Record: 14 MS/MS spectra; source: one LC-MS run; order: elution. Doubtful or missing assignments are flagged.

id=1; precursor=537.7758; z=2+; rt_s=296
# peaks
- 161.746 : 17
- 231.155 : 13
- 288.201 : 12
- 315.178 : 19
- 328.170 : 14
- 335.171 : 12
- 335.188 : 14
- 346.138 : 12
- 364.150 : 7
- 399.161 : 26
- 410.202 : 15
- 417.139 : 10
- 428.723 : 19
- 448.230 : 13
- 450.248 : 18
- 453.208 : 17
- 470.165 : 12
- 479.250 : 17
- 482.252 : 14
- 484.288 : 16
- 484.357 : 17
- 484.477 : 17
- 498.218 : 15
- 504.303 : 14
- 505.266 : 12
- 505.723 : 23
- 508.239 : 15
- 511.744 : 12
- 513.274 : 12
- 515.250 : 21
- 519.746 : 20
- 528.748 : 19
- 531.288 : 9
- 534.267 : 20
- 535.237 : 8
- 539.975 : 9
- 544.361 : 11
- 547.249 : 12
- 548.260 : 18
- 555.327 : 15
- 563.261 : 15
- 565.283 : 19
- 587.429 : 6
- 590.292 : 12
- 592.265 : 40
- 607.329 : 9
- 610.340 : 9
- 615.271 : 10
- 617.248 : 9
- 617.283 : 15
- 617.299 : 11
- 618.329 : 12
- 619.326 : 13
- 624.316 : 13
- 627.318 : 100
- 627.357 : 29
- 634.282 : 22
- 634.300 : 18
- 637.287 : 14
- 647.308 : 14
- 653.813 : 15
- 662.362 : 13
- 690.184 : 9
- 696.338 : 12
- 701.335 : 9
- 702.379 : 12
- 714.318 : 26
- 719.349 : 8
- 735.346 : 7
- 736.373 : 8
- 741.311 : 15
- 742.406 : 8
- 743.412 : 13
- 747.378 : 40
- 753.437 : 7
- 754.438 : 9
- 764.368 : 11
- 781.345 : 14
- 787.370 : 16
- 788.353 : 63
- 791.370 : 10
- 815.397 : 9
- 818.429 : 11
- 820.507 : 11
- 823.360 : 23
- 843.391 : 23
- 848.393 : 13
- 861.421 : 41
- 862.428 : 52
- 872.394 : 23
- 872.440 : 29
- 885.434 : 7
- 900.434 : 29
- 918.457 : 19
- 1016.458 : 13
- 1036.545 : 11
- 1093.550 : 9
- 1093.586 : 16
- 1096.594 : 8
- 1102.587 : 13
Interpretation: [+57.0215]-RNLADC[+57.0215]LR
How sure: moderate
Fragment ions: y2 (288.20); b2 (328.17); y3 (448.23); y4 (563.26); b5 (627.32); y5 (634.30); y6 (747.38); y7 (861.42); a7 (872.44); b7 (900.43)

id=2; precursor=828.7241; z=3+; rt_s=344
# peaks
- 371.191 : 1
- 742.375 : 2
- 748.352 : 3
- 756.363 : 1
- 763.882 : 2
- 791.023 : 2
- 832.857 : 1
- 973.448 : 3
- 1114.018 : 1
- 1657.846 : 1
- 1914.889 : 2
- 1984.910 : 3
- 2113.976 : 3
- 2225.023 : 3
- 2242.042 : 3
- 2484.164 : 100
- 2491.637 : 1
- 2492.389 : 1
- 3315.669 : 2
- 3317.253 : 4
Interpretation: LEQEAEEEKAPEKPEDVQEEK
How sure: strong
Fragment ions: b3 (371.19); b13^2 (756.36); y13^2 (763.88); y8 (973.45); y17 (1984.91); y18 (2113.98); y19-NH3 (2225.02); y19 (2242.04); precursor (2484.16)

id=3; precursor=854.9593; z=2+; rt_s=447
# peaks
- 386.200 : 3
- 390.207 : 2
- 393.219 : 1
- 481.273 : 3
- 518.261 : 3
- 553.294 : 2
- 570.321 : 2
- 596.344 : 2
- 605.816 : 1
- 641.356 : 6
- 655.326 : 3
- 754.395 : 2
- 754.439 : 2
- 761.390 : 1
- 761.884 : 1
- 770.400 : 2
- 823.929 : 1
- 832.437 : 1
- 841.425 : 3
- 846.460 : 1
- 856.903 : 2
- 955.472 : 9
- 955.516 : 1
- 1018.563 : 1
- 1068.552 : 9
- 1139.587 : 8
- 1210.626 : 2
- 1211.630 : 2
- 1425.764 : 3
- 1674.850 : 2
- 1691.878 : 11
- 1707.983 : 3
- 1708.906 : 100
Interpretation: [+57.0215]-LGGTIAAINSVHQNTR
How sure: moderate
Fragment ions: b4 (386.20); y3 (390.21); b5-H2O (481.27); y4 (518.26); b6 (570.32); y11^2 (605.82); b7 (641.36); y5 (655.33); y6 (754.40); b8 (754.44); y15-NH3^2 (761.39); y7 (841.43); y8 (955.47); b10 (955.52); y9 (1068.55); y10 (1139.59); y11 (1210.63); y11 M+1 (1211.63); precursor (1708.91)

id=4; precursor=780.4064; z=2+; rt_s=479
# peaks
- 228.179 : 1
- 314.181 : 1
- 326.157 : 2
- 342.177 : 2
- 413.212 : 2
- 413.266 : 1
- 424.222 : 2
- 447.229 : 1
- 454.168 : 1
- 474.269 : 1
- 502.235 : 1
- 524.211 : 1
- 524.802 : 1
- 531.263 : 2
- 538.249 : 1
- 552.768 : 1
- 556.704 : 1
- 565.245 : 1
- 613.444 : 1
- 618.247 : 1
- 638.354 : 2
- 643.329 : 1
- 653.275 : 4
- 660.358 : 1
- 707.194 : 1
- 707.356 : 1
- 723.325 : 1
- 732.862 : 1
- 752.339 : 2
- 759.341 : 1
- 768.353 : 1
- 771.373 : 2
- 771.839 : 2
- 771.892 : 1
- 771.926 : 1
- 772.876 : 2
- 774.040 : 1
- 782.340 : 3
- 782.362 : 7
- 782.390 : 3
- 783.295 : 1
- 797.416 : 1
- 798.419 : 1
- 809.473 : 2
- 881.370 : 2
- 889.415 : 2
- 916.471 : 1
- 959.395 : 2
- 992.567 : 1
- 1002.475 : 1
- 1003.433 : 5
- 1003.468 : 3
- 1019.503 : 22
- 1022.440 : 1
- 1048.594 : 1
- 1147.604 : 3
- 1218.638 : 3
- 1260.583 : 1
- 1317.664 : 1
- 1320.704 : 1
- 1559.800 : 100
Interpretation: [+57.0215]-ANVAKPGLVDDFEK
How sure: moderate
Fragment ions: a3 (314.18); b3 (342.18); b4 (413.21); y7-H2O^2 (424.22); y4 (538.25); b6 (638.35); y5 (653.28); b13^2 (707.36); y6 (752.34); precursor-NH3^2 (771.89); y9-NH3 (1002.48); y9 (1019.50); y10 (1147.60); y11 (1218.64); precursor (1559.80)

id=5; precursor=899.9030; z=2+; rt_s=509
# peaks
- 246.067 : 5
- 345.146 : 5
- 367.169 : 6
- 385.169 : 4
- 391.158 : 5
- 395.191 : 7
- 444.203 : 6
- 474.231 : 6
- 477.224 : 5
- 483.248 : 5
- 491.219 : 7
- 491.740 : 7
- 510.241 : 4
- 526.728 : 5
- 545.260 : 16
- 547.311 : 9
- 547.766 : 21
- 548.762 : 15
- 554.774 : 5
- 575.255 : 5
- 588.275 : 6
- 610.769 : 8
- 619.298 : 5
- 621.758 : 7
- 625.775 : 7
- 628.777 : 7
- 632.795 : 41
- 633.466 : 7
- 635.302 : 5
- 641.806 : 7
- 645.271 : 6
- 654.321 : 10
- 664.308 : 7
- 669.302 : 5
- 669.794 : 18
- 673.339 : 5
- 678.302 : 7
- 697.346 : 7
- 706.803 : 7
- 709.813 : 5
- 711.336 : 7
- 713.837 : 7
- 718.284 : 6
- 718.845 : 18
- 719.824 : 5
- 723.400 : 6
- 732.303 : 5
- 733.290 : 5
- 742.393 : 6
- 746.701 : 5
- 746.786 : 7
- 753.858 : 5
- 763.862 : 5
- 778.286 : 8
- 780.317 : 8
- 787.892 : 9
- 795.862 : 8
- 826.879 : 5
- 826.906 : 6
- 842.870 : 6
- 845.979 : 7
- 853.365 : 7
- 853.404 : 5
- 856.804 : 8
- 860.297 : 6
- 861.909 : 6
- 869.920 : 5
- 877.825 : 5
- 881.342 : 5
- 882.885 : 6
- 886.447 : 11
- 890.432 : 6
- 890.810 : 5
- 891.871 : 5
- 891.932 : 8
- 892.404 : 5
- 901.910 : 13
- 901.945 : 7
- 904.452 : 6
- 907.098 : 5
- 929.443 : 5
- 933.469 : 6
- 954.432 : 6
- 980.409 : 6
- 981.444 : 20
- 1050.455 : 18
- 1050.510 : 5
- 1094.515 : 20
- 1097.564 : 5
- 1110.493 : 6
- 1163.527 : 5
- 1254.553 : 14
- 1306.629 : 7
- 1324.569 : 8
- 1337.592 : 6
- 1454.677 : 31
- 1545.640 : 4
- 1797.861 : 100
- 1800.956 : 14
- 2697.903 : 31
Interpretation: HTQPSSSGAQLC[+57.0215]TVYY
How sure: moderate
Fragment ions: y2 (345.15); b3 (367.17); b10^2 (491.22); y4 (545.26); b11^2 (547.77); b13-H2O^2 (669.30); b13-NH3^2 (669.79); b13^2 (678.30); b14-H2O^2 (718.85); b9 (853.37); b10 (981.44); b11 (1094.52); b12 (1254.55); b13-H2O (1337.59); b14 (1454.68)

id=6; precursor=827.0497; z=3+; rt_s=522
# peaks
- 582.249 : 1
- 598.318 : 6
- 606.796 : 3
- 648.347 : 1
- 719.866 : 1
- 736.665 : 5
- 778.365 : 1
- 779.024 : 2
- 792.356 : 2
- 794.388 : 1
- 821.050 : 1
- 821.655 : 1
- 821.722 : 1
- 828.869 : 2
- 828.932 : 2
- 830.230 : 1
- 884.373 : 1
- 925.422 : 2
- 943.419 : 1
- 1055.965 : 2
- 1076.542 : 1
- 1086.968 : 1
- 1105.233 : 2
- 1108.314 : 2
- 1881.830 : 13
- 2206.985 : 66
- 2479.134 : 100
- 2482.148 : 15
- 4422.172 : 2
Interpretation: [+57.0215]-SKPLDPDDNEVPFTEEDYRR
How sure: very weak
Fragment ions: b5 (598.32); y9^2 (606.80); precursor-H2O^3 (821.05); y14-NH3^2 (884.37); b8 (925.42); y15 (1881.83); y18 (2206.99); precursor (2479.13)

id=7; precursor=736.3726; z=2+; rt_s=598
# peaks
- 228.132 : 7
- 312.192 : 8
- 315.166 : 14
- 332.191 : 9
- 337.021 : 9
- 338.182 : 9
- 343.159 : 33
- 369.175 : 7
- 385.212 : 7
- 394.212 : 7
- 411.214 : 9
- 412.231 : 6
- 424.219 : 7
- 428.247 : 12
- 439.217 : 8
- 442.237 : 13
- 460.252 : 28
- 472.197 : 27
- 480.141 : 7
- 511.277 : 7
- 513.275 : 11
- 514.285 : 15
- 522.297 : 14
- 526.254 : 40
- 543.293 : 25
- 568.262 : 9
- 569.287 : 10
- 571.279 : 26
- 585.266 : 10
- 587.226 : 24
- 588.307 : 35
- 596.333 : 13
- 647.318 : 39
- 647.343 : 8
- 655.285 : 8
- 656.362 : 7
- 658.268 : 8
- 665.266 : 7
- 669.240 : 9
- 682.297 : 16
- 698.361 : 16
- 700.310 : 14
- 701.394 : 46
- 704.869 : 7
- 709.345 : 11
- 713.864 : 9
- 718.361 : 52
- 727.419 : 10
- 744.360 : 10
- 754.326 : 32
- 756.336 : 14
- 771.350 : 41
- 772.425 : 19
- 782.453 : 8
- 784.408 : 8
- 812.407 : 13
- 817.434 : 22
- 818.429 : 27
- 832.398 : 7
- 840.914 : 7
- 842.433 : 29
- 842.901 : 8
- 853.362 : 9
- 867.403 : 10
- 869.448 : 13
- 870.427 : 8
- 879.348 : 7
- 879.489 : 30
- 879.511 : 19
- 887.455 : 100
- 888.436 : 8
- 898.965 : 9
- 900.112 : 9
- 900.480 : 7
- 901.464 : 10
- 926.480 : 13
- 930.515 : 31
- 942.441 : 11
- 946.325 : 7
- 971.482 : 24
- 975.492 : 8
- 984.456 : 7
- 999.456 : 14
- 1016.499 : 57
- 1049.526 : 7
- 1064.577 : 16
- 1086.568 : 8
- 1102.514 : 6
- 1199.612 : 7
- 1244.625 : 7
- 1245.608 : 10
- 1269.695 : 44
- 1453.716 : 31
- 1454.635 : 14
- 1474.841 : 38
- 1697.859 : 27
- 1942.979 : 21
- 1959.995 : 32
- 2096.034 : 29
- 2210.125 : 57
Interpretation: INDILDE[+57.0215]NEALR
How sure: very weak
Could also be: INDILD[+57.0215]ENEALR [very weak]
Positional isomers that this scan does not fully resolve.
Fragment ions (best match): b2 (228.13); a3 (315.17); b3 (343.16); b4-NH3 (439.22); y6-NH3 (771.35); b7 (870.43); b8 (984.46); y8-NH3 (999.46); y8 (1016.50); y10 (1244.63)

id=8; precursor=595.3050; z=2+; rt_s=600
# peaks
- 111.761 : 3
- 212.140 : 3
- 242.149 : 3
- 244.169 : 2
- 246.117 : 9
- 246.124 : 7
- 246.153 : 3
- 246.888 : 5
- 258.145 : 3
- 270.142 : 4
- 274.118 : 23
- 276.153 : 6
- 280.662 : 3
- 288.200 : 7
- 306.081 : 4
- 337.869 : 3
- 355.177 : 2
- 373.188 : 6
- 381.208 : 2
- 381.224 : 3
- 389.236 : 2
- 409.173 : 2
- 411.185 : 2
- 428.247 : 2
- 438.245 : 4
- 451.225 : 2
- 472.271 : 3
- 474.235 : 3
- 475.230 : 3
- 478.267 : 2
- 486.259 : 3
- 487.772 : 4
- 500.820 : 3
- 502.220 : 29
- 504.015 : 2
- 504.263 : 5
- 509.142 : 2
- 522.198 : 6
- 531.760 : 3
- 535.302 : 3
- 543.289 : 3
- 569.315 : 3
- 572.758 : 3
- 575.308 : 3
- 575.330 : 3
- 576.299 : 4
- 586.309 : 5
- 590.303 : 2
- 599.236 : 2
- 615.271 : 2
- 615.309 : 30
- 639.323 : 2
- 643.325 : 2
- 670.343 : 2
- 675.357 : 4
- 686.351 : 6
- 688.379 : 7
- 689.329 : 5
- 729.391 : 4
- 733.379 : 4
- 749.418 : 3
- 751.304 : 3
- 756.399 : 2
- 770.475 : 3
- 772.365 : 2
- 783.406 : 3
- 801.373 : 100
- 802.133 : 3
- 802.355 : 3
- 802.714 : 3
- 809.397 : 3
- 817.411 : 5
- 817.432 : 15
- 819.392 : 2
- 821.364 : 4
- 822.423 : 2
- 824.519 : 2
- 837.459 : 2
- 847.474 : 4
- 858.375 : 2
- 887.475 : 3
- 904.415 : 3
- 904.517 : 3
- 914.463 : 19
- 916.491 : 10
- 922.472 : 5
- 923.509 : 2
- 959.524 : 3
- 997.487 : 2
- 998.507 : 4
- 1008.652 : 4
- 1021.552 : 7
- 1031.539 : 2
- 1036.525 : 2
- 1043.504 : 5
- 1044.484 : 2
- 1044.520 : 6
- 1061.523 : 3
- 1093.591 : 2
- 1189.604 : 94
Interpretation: no reliable match

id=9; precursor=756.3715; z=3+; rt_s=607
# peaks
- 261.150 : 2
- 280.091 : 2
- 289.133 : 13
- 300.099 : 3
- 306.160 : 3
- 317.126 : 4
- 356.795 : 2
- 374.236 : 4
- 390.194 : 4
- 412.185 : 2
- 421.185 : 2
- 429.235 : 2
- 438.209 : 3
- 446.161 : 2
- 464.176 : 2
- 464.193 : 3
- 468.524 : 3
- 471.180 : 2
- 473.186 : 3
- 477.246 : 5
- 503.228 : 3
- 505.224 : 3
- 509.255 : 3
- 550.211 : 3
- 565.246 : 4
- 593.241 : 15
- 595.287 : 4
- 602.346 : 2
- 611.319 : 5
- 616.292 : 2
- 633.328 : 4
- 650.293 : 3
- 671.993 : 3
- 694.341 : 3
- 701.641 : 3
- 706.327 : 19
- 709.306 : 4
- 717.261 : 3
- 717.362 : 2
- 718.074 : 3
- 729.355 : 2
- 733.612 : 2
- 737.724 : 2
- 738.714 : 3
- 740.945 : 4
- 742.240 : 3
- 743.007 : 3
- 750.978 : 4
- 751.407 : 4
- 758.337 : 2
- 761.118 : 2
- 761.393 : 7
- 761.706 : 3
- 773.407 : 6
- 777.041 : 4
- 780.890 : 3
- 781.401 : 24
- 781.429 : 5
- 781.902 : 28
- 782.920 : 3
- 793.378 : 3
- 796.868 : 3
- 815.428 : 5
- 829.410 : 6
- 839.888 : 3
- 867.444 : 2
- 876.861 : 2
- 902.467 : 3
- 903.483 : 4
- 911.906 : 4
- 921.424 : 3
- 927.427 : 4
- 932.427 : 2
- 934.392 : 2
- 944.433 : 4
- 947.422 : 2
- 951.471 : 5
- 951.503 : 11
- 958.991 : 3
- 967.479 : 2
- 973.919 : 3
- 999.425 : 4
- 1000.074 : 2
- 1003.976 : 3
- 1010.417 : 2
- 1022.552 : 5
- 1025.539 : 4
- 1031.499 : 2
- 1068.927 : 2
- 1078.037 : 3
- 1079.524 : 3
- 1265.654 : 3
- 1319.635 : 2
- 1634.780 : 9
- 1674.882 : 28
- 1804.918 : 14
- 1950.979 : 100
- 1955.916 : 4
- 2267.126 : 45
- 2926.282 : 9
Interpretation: [+57.0215]-C[+57.0215]VFELPAENAKPHDVEINK
How sure: strong
Fragment ions: a2 (289.13); b2 (317.13); y3 (374.24); PAEN internal (412.19); b3 (464.19); a4 (565.25); b4 (593.24); y5 (602.35); b11-NH3^2 (650.29); b5 (706.33); y14^2 (781.40); y14^2 M+1 (781.90); y16^2 (902.47); y8 (951.50); y17-NH3^2 (967.48); b17^2 (1003.98); y18^2 (1025.54); y15 (1674.88); y17 (1950.98)

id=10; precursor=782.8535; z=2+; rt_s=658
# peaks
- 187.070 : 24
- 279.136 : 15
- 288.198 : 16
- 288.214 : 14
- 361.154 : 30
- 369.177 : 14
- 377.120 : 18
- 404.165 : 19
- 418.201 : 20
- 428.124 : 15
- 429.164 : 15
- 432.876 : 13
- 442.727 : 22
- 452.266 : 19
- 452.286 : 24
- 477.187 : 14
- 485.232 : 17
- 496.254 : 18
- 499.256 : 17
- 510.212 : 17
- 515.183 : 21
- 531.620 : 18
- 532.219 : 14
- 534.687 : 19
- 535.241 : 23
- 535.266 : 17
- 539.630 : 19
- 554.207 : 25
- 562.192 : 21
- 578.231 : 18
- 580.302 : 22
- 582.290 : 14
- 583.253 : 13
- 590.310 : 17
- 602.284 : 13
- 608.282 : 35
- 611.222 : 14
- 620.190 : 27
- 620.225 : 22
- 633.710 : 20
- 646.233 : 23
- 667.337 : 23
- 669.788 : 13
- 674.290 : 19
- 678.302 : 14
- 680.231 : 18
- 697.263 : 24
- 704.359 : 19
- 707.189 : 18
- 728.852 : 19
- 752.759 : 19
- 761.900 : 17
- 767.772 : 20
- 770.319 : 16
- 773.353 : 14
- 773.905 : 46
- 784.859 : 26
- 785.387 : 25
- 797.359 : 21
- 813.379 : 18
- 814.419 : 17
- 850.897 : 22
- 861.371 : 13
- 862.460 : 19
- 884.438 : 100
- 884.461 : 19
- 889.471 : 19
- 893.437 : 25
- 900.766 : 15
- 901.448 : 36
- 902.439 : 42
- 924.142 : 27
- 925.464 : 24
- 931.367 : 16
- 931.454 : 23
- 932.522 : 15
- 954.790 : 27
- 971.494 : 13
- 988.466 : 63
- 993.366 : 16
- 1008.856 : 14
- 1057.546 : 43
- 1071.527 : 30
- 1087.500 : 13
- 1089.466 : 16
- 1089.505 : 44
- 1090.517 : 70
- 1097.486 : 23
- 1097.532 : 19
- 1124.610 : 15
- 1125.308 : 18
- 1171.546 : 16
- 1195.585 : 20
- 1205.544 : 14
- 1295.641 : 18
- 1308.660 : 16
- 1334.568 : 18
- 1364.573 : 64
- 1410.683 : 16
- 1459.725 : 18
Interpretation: SIC[+57.0215]DTSSFSEYIR
How sure: very strong
Fragment ions: y2 (288.20); b3 (361.15); y4 (580.30); b6-H2O (646.23); y5 (667.34); y11-NH3^2 (674.29); y6 (814.42); y7 (901.45); y8 (988.47); y9-H2O (1071.53); y9 (1089.51); y11 (1364.57)

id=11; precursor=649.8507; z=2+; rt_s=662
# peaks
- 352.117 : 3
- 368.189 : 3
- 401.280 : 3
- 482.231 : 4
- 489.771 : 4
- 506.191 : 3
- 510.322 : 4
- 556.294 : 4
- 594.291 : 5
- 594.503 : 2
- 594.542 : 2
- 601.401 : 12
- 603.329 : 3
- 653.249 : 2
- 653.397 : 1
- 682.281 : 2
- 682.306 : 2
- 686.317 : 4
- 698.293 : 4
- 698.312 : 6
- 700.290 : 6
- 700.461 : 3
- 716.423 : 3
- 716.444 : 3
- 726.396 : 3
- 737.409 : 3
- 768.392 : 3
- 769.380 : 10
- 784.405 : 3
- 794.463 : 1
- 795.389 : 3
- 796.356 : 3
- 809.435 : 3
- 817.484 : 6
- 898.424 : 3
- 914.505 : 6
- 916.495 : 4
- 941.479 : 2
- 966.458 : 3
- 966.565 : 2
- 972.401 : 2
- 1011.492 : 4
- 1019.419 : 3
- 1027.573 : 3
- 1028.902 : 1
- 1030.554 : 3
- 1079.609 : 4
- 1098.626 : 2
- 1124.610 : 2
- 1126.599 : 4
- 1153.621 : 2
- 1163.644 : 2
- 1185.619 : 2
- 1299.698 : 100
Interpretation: DRD[-18.0106]LTDISLLR
How sure: moderate
Could also be: D[-18.0106]RDLTDISLLR [very weak]
Positional isomers that this scan does not fully resolve.
Fragment ions (best match): y3 (401.28); b4 (482.23); y5 (601.40); b6 (698.31); y6 (716.42); y7 (817.48); b8 (898.42); b9 (1011.49); y9 (1027.57); b10 (1124.61)

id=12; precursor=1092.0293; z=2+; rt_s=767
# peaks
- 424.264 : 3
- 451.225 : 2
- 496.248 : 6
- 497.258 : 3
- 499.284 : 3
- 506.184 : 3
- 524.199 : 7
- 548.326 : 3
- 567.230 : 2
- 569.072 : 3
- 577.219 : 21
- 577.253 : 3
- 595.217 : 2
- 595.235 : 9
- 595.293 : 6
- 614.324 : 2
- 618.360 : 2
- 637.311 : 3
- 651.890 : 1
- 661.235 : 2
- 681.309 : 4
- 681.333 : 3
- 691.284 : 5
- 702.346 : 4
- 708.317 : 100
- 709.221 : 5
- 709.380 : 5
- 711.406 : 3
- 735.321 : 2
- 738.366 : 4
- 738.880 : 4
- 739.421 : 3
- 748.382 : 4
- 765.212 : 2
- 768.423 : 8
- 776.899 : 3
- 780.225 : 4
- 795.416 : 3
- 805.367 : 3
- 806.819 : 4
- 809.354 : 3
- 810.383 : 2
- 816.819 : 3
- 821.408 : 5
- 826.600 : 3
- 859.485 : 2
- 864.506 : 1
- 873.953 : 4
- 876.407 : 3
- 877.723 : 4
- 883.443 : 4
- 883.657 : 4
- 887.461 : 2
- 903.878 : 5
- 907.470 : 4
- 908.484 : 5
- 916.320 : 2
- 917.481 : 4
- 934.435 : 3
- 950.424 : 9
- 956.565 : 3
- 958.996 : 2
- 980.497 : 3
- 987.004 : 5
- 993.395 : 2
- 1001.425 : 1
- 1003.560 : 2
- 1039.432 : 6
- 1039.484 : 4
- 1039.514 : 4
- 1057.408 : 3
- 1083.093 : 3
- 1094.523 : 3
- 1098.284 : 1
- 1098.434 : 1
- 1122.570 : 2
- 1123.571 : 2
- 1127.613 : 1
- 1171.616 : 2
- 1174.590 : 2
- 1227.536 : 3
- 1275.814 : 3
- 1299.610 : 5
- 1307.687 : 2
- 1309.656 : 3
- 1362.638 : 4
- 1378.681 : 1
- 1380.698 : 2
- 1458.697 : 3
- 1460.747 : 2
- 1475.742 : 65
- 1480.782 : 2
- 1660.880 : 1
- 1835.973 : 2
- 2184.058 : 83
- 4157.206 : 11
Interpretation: [+57.0215]-YESSALPAGQLTSLPDYASR
How sure: moderate
Fragment ions: y4 (496.25); b4-H2O (506.18); b4 (524.20); b5-H2O (577.22); b5 (595.24); y13-NH3^2 (681.33); b6 (708.32); y14^2 (738.37); b7 (805.37); y7 (821.41); y17^2 (873.95); b8 (876.41); y18^2 (917.48); y10 (1122.57); y10 M+1 (1123.57); b11 (1174.59); b13 (1362.64); y13 (1378.68); b14-NH3 (1458.70); b14 (1475.74)

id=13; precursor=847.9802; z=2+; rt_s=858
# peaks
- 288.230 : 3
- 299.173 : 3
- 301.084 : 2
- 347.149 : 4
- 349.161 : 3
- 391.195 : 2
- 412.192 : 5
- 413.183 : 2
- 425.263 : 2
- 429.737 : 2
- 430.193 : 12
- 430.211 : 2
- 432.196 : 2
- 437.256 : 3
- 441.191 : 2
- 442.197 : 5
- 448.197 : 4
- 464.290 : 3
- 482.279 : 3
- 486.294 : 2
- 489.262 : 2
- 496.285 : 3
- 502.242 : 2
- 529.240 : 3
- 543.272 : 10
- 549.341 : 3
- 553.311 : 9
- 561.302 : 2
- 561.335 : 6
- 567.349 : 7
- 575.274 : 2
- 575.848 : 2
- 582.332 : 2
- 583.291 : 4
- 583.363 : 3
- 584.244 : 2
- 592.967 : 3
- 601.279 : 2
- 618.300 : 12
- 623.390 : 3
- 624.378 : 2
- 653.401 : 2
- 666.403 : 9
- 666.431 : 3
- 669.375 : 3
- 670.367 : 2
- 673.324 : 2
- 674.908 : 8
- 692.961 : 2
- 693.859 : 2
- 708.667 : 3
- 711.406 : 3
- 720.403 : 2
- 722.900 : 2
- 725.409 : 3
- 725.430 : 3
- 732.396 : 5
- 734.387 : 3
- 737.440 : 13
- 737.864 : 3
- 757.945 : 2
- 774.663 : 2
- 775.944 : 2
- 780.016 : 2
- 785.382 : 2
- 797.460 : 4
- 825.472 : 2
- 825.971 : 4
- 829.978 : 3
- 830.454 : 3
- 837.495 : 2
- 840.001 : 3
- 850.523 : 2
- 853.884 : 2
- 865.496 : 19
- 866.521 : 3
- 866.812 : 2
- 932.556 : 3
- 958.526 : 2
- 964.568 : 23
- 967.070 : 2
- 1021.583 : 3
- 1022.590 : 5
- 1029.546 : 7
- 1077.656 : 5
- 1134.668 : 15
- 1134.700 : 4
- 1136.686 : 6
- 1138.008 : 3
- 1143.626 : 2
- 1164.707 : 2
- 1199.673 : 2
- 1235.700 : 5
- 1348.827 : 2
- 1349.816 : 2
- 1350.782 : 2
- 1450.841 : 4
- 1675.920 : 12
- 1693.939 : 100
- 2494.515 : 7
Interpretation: [+57.0215]-STTTIGLVQALGAHLR
How sure: strong
Fragment ions: VQA internal (299.17); y3 (425.26); b4-H2O (430.19); b4 (448.20); b5-H2O (543.27); y5 (553.31); b6 (618.30); y12^2 (624.38); y6 (666.40); y13^2 (674.91); y7-NH3 (720.40); y14^2 (725.43); y7 (737.44); y15^2 (775.94); b8 (830.45); y8 (865.50); b9 (958.53); y9 (964.57); b10 (1029.55); y10 (1077.66); y11 (1134.67); b12 (1199.67); y13 (1348.83)

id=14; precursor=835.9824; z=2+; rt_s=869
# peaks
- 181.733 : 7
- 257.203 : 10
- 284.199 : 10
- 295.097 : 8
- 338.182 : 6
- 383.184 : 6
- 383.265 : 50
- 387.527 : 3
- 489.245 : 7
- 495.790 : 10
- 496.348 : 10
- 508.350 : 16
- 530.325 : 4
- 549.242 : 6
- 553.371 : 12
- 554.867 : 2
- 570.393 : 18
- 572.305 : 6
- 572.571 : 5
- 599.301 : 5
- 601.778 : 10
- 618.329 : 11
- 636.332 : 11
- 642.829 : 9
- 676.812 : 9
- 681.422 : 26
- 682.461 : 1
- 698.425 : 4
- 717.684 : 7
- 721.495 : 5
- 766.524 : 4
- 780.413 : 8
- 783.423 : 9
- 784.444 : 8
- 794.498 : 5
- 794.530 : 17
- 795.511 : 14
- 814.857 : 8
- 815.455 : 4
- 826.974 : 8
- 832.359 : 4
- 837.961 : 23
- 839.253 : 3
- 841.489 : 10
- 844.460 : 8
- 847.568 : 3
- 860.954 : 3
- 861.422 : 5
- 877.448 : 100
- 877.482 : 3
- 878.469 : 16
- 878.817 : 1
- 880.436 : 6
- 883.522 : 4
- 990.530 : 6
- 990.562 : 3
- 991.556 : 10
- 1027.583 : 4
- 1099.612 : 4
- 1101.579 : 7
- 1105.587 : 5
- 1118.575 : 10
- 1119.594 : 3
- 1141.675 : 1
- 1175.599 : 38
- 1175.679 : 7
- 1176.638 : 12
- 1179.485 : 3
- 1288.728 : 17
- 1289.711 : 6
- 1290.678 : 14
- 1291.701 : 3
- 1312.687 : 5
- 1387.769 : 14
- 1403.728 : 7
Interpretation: [+57.0215]-ILVLGQIPNTNIYR
How sure: moderate
Fragment ions: b2 (284.20); y2 (338.18); b3 (383.27); b4 (496.35); b5 (553.37); y11-NH3^2 (636.33); b6 (681.42); y6 (780.41); b7 (794.50); precursor-H2O^2 (826.97); y7 (877.45); y8 (990.53); y9-NH3 (1101.58); y9 (1118.58); y10 (1175.60); y12 (1387.77)

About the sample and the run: The sample was sourced from Mus musculus. The sample: material: sperm; genotype: wild type; extract: urea lysate, trypsin digest. Protease used: trypsin. Recorded on timsTOF Pro.